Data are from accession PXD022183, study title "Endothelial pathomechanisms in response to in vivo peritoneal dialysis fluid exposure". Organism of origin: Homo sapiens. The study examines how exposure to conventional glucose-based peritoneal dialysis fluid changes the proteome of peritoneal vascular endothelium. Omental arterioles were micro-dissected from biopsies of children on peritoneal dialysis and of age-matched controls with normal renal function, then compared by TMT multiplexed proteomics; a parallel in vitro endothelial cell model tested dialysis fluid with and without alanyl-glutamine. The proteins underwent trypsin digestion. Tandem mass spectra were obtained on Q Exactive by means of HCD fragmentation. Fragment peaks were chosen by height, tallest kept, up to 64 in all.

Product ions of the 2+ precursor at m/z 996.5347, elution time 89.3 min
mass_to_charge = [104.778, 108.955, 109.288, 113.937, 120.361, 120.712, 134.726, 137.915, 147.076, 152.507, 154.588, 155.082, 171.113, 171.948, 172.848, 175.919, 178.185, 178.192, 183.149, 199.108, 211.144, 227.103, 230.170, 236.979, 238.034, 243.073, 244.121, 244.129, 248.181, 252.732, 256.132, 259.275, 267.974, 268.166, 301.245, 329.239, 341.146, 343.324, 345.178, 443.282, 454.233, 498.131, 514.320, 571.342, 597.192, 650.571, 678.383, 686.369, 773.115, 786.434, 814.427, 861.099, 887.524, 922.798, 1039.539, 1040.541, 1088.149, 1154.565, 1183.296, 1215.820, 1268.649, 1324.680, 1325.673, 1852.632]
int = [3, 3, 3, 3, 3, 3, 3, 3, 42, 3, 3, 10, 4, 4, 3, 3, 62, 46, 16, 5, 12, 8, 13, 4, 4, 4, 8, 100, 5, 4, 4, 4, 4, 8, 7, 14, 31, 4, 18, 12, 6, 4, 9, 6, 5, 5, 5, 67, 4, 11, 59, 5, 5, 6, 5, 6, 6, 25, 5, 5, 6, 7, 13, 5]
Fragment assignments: 147.08 [y1 +Q] | 244.13 [y2 +P] | 345.18 [y3 +T] | 329.24 [b1 +[TMT6plex]-V] | 443.28 [b2 +N] | 514.32 [b3 +A] | 571.34 [b4 +G] | 686.37 [b5 +D] | 814.43 [b6 +Q] | 1039.54 [b9 +PGA] | 1154.57 [b10 +D] | 1324.68 [b12 +LG] | 227.10 [y2-NH3] | 301.25 [a1] | 786.43 [a6] | 155.08 [internal-PG] | 171.11 [internal-LG] | 183.15 [internal-PL-CO] | 199.11 [internal-TP] | 211.14 [internal-PL] | 268.17 [internal-LGP] | 341.15 [internal-DQP] | 454.23 [internal-PGADL] | 230.17 [intact tag]
Top hit: [TMT6plex]-VNAGDQPGADLGPLITPQ (0.99)
Modified residues: a TMT 6/10/11-plex tag on the N-terminus
Formula: C84[13C]4H143N22[15N]O29
Calculated monoisotopic mass: 1991.0527 Da
Precursor error: +1.1 ppm
Intensity explained: 64%
Cleavages seen: 12 of 17
Source protein: Methylmalonate-semialdehyde/malonate-semialdehyde dehydrogenase [acylating], mitochondrial (ALDH6A1, Q02252)
Position in protein: 345-362
Measured neutral mass: 1991.055 Da
Peptide ends: one end was not made by the enzyme